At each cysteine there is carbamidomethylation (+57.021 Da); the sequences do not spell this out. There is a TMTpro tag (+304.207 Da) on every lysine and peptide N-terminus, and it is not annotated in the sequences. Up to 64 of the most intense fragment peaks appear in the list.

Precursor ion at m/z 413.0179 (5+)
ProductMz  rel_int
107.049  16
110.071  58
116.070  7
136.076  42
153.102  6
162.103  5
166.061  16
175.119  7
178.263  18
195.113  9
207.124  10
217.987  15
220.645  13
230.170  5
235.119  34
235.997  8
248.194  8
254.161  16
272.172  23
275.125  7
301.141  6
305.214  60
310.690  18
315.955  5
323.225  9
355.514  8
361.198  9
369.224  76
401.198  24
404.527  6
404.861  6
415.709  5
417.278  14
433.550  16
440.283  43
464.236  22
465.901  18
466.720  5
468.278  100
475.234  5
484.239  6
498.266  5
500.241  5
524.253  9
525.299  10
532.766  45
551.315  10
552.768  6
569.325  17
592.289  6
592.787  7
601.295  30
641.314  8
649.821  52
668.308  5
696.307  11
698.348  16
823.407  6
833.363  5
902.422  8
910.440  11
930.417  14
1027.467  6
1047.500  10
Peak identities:
116.070 y1 +P
272.172 y2 +R
369.224 y3 +P
498.266 y4 +E
464.236 y8^2+
532.766 y9^2+ +H
355.514 y9^3+
601.295 y10^2+ +H
401.198 y10^3+
649.821 y11^2+ +P
433.550 y11^3+
698.348 y12^2+ +P
465.901 y12^3+
468.278 b1 +Y
569.325 b2 +T
254.161 y2-H2O
823.407 y7-NH3
910.440 y8-NH3
1047.500 y9-NH3
524.253 y9-NH3^2+
592.289 y10-H2O^2+
592.787 y10-NH3^2+
641.314 y11-NH3^2+
551.315 b2-H2O
440.283 a1
195.113 internal PP
207.124 internal PH-CO
235.119 internal PH
275.125 internal HH
110.071 immonium H
136.076 immonium Y
305.214 cleaved tag
Leading candidate: YTPPPHHSGREEPRP (99%)
Modified residues: only the fixed ones | Formula: C85[13C]7H138N26[15N]2O26 | Calculated monoisotopic mass: 2060.0513 Da | Mass error: +0.9 ppm | Intensity explained: 74% | Bond coverage: 11 of 14 | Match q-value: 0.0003 | Organism: Mus musculus | Observed mass: 2060.053 Da | Order taken from the database: S8-E11

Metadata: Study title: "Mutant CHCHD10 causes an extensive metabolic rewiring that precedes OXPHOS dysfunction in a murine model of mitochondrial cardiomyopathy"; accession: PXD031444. Sampled organism(s): Mus musculus. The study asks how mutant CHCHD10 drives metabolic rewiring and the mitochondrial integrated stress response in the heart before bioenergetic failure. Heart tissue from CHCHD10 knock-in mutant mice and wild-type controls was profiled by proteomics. The enzyme used for digestion was trypsin. The fragmentation method was HCD, and the measurements were made on Orbitrap Fusion Lumos.